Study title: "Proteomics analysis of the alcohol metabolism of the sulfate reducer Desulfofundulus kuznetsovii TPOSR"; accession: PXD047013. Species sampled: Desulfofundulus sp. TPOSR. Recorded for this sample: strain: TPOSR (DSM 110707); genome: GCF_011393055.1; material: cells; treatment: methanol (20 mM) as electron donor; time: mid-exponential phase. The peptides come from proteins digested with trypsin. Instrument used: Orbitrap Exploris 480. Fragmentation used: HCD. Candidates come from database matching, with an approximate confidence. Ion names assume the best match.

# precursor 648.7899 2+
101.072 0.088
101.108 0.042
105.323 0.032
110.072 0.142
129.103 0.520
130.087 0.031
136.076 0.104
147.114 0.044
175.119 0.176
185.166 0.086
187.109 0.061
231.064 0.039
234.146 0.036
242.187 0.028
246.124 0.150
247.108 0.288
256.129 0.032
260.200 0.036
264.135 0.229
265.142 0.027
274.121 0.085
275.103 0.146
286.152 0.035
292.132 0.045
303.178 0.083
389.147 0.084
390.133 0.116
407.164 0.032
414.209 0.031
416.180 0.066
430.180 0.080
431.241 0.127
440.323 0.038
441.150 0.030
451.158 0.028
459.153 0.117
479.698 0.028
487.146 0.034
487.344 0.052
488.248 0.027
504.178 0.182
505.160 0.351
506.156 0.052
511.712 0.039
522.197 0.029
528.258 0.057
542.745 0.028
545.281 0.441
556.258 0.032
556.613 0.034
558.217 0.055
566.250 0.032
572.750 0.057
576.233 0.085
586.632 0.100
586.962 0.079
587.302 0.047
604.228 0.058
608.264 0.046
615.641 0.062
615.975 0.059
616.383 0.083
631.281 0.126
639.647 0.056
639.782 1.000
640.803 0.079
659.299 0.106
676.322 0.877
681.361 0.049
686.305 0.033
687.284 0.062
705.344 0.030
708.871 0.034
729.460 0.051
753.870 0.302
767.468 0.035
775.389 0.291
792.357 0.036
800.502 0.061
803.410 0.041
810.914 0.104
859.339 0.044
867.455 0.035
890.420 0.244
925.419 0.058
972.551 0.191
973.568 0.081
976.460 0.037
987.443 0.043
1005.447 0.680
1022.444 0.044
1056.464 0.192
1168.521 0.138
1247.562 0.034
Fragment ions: 175.119 -> y1; 303.178 -> y2; 431.241 -> y3; 545.281 -> y4; 676.322 -> y5; 775.389 -> y6; 890.420 -> y7; 1005.447 -> y8; 1168.521 -> y9; 292.132 -> b2; 407.164 -> b3; 286.152 -> y2-17; 414.209 -> y3-17; 528.258 -> y4-17; 659.299 -> y5-17; 987.443 -> y8-18; 274.121 -> b2-18; 275.103 -> b2-17; 389.147 -> b3-18; 390.133 -> b3-17; 504.178 -> b4-18; 505.160 -> b4-17; 604.228 -> b5-17; 101.072 -> a1; 264.135 -> a2; 639.782 -> precursor-18^2; 231.064 -> int(DD); 136.076 -> imm(Y)
Sequence: QYDDVMNQQR (confident, 99%)
Modified residues: none; Theoretical neutral mass: 1295.5564 Da; Error: +6.8 ppm; Share of listed intensity explained: 55%; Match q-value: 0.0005; Precursor neutral mass: 1295.565 Da; Peptide ends: one end was not made by the enzyme; Order not fixed by the main ion series: none